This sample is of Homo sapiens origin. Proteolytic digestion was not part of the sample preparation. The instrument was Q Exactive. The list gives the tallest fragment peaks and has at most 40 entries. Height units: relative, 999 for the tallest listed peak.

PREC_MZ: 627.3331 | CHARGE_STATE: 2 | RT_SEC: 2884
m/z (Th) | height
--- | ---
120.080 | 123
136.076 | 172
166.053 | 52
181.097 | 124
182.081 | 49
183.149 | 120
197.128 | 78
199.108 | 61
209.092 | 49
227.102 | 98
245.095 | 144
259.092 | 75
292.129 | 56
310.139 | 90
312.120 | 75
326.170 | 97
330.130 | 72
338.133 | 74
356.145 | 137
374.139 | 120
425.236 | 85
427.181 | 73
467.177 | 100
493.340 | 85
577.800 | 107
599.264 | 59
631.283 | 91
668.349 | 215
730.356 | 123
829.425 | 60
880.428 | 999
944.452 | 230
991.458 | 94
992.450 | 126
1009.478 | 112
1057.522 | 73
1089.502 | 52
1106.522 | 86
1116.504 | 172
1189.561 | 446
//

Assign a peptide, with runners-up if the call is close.
VPIDVVSQHLM(+15.99) (prob. 0.99)

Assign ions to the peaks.
y1: 166.053
b2: 197.128
b4: 425.236
y10^2: 577.800
y5: 631.283
y6: 730.356
y7: 829.425
y8: 944.452

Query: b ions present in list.
b2 and b4.

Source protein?
Solute carrier family 25 member 44 (SLC25A44, Q96H78), residues 128 to 138.